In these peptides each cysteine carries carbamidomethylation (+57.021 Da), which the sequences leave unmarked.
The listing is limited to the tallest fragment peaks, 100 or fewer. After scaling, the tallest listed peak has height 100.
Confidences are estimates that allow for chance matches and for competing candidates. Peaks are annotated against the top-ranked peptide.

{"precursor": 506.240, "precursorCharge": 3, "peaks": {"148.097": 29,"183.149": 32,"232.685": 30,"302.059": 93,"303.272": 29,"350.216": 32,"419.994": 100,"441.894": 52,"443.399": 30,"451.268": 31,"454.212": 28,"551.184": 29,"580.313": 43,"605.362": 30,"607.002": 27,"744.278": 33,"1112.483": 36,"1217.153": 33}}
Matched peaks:
y3	451.268
y4	580.313
Peptide call: EQFGVDNFEYLR - uncertain

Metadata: The sample under study is from Caenorhabditis elegans. Enzyme: trypsin. Instrument for these spectra: Q Exactive. Fragment m/z values are singly charged equivalents where a charge could be assigned, and as recorded otherwise.